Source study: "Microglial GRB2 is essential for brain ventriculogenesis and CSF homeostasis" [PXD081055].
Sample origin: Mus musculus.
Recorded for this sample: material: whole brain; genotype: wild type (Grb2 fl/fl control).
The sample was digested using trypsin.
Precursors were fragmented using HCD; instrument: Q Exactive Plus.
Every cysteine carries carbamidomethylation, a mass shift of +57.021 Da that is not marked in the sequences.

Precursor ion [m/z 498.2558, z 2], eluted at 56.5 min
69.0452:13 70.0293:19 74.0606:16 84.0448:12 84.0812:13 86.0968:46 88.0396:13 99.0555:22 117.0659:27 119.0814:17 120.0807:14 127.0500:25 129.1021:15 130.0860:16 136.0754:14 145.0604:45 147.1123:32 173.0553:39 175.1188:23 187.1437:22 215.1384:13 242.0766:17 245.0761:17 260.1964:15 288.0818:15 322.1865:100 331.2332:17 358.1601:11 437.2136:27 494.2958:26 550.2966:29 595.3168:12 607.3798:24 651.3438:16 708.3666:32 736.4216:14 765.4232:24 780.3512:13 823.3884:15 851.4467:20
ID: GSDELYAIK (prob. 99%)
Mods: none
Chemical formula: C44H70N10O16
Calculated monoisotopic mass: 994.4971 Da
Explained intensity: 45%
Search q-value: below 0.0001
Organism: Mus musculus
Measured neutral mass: 994.497 Da
Stretches of unproven order: G1-S2
Fragment assignments:
mz,ion
84.0448,Imm-E-18
84.0812,Imm-K-17
86.0968,Imm-L/I
88.0396,Imm-D
117.0659,a2
127.0500,b2-18
129.1021,y1-18
130.0860,y1-17
136.0754,Imm-Y
145.0604,b2
147.1123,y1
242.0766,b3-18
260.1964,y2
331.2332,y3
358.1601,internal DEL
494.2958,y4
607.3798,y5
736.4216,y6
851.4467,y7